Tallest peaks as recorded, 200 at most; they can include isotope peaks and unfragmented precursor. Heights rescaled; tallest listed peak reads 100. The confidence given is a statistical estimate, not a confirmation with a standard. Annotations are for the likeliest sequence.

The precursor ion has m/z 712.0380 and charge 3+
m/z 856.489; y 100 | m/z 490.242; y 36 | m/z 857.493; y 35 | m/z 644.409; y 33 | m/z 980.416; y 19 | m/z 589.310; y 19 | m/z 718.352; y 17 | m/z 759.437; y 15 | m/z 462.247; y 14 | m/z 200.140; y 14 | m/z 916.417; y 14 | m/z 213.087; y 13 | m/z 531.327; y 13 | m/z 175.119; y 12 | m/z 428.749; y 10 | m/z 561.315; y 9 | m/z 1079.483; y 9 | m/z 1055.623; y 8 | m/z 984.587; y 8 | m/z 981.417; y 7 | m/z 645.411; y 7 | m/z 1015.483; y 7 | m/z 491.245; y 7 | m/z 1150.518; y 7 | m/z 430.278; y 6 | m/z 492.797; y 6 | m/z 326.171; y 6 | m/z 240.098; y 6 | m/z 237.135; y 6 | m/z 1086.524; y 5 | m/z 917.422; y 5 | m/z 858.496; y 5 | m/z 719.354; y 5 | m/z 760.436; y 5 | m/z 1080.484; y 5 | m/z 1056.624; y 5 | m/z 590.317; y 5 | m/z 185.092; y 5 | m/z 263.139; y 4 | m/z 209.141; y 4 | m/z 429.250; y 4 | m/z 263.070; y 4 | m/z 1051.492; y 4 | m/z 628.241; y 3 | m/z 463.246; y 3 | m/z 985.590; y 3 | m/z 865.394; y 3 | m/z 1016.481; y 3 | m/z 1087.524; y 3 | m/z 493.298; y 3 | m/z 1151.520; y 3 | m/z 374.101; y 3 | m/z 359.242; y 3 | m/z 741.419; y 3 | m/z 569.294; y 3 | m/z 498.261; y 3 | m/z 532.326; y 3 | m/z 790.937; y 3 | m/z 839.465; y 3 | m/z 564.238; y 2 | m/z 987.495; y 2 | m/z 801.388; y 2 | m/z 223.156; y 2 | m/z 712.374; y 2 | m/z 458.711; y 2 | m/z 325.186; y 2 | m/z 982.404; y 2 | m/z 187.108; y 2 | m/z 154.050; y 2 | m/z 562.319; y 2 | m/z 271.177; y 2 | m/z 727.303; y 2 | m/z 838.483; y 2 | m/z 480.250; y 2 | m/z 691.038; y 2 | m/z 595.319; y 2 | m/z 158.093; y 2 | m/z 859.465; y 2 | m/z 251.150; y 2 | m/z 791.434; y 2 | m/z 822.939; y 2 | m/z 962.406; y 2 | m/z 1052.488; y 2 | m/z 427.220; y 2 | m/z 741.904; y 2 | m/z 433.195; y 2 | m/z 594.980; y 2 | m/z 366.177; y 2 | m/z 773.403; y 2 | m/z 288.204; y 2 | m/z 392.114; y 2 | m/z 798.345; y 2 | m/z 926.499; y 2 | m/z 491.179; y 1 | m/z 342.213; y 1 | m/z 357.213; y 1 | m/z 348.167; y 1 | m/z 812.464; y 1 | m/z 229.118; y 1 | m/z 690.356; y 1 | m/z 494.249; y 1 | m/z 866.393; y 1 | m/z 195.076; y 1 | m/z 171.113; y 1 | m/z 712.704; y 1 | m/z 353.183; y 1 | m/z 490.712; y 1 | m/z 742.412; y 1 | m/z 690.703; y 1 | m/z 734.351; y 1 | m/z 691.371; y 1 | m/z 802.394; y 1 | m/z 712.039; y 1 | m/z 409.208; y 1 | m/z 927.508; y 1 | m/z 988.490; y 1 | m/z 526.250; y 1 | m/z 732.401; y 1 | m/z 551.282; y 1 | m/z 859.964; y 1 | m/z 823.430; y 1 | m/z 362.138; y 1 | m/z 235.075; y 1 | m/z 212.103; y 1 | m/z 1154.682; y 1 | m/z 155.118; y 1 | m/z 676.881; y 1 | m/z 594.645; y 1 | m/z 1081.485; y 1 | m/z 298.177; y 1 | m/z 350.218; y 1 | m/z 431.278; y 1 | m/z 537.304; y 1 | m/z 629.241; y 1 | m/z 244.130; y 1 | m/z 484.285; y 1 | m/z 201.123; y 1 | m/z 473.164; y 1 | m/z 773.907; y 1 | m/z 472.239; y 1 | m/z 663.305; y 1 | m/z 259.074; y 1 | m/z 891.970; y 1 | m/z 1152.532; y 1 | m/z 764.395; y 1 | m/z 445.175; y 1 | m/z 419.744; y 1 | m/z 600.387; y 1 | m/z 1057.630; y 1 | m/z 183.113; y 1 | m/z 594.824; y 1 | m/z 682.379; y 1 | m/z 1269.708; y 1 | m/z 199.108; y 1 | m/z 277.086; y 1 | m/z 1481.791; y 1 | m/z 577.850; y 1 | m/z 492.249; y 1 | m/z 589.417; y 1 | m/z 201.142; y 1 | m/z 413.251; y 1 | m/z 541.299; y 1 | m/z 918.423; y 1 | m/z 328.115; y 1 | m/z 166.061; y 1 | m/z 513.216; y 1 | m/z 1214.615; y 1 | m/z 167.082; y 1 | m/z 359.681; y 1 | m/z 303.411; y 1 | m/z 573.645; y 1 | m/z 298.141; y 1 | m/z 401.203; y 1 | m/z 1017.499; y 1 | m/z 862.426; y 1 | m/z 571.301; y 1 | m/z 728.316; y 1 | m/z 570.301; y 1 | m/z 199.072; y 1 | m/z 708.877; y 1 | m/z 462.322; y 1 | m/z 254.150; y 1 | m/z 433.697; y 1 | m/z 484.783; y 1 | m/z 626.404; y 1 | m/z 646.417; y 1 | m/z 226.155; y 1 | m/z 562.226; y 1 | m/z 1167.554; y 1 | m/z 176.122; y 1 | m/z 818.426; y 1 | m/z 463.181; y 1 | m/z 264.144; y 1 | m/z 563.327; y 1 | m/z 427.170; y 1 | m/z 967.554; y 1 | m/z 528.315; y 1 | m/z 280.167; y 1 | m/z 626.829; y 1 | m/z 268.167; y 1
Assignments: y1 +R 175.119, y2 +L 288.204, y3 +A 359.242, y4 +A 430.278, y5 +T 531.327, y6 +L 644.409, y7 +D 759.437, y8 +P 856.489, y8++ 428.749, y9 +K 984.587, y9++ 492.797, y10 +A 1055.623, y10++ 528.315, y11 +V 1154.682, y11++ 577.850, y12 +D 1269.708, y13++ +M(ox) 708.877, y14++ +E 773.403, y15++ +V 822.939, y16+++ +H 594.645, b2 +(pyro)-QQ 240.098, b3 +I 353.183, b4 +H 490.242, b5 +V 589.310, b6 +E 718.352, b6++ 359.681, b7 +M(ox) 865.394, b7++ 433.195, b8 +D 980.416, b8++ 490.712, b9 +V 1079.483, b10 +A 1150.518, y1-NH3 158.093, y2-NH3 271.177, y3-NH3 342.213, y4-NH3 413.251, y6-H2O 626.404, y8-H2O 838.483, y8-NH3 839.465, y8-H2O++ 419.744, y9-NH3 967.554, y9-NH3++ 484.285, y13-CH4SO++ 676.881, y14-CH4SO 1481.791, y14-H2O++ 764.395, y15-CH4SO++ 790.937, b5-H2O 571.301, b7-CH4SO 801.388, b8-CH4SO 916.417, b8-H2O 962.406, b9-CH4SO 1015.483, b10-CH4SO 1086.524, b11-CH4SO 1214.615, a2 212.103, a3 325.186, a4 462.247, a5 561.315, a6 690.356, a9 1051.492, parent-CH4SO+++ 690.703, parent+++ 712.039, int. VA 171.113, int. PD-CO 185.092, int. AK 200.140, int. VE-CO 201.123, int. HV-CO 209.141, int. PD 213.087, int. IH-CO 223.156, int. KP 226.155, int. VE 229.118, int. M(ox)D-CO 235.075, int. HV 237.135, int. TAA 244.130, int. IH 251.150, int. EM(ox)-H2O 259.074, int. M(ox)D 263.070, int. EM(ox) 277.086, int. PDL 326.171, int. HVE-H2O 348.167, int. IHV 350.218, int. LTAA 357.213, int. M(ox)DV 362.138, int. HVE 366.177, int. EM(ox)D-H2O 374.101, int. EM(ox)D 392.114, int. DLTA 401.203, int. PDLT 427.220, int. VEM(ox)D 491.179, int. PDLTA 498.261, int. HVEM(ox) 513.216, int. PDLTAA 569.294, y1 13C 176.122, int. AK 13C 201.142, y8++ 13C 429.250, y4 13C 431.278, b7++ 13C 433.697, a4 13C 463.246, y9-NH3++ 13C 484.783, b4 13C 491.245, b4 13C2 492.249, y9++ 13C 493.298, y5 13C 532.326, a5 13C 562.319, a5 13C2 563.327, int. PDLTAA 13C 570.301, b5 13C 590.317, y16+++ 13C 594.980, y16+++ 13C2 595.319, y6 13C 645.411, y6 13C2 646.417, parent-CH4SO+++ 13C 691.038, parent-CH4SO+++ 13C2 691.371, parent+++ 13C 712.374, parent+++ 13C2 712.704, b6 13C 719.354, y7 13C 760.436, y14++ 13C 773.907, y15-CH4SO++ 13C 791.434, b7-CH4SO 13C 802.394, y8 13C 857.493, y8 13C2 858.496, b7 13C 866.393, b8-CH4SO 13C 917.422, b8-CH4SO 13C2 918.423, b8 13C 981.417, y9 13C 985.590, b9-CH4SO 13C 1016.481, a9 13C 1052.488, y10 13C 1056.624, y10 13C2 1057.630, b9 13C 1080.484, b9 13C2 1081.485, b10-CH4SO 13C 1087.524, b10 13C 1151.520, b10 13C2 1152.532
Peptide matches:
1. (pyro)-QQIHVEM(ox)DVAKPDLTAALR, probability 99%
Mods: cyclisation to pyroglutamate on the N-terminus and oxidation on M7; Chemical formula: C92H152N26O30S; Bonds covered: 17 of 18; Organism: Felis catus; Measured neutral mass: 2133.092 Da

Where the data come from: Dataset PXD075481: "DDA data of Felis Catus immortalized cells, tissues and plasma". Source organism: Felis catus. The sample: material: brain tissue; health: healthy. The proteins had been digested by trypsin. Instrument and fragmentation method: Q Exactive HF, HCD.